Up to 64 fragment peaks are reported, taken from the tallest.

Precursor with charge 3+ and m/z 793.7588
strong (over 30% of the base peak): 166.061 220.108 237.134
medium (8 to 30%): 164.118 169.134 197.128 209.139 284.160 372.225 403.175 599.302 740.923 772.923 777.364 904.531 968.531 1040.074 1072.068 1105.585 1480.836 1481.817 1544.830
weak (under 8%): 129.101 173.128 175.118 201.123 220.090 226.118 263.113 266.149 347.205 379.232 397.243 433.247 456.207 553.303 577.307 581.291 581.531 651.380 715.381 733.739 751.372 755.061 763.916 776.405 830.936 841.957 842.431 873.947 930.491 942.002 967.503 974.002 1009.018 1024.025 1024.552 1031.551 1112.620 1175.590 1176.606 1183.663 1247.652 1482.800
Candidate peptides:
#1 VHPVSLSDPTVAAHPRPM(ox)VPQK: 90%
Chemical formula: C105H171N31O30S
Precursor error: +0.7 ppm
Bond coverage: 10 of 21
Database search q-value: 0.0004
Order taken from the database: V1-H2, P3-V4, S7-D8, P9-V11, P15-R16, P17-V19, P20-K22
Fragment annotation: 129.101 y1-H2O; 209.139 a2; 237.134 b2; 266.149 PVS-H2O internal; 284.160 PVS internal; 372.225 y3; 397.243 PVSL internal; 553.303 y9²⁺; 577.307 PTVAAH internal; 599.302 PVSLSD internal; 651.380 y6-CH4SO; 715.381 y6; 740.923 y14-CH4SO²⁺; 763.916 y14-H2O²⁺; 772.923 y14²⁺; 873.947 y16²⁺; 904.531 y8-CH4SO; 930.491 y17²⁺; 942.002 y18-CH4SO²⁺; 968.531 y8; 974.002 y18²⁺; 1040.074 y20-CH4SO²⁺; 1072.068 y20²⁺; 1105.585 y9; 1183.663 y11-CH4SO; 1247.652 y11; 1480.836 y14-CH4SO; 1544.830 y14

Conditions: The analysed material came from Arabidopsis thaliana. Experimental condition: material: seedlings; genotype: expressing LTi6b-GFP; treatment: control bait LTi6b-GFP; time: 10 days old; extract: GFP-Trap immunoprecipitation, on-bead trypsin digest. Peptides were generated by digestion with trypsin. The instrument was Q Exactive, and the fragmentation method was HCD.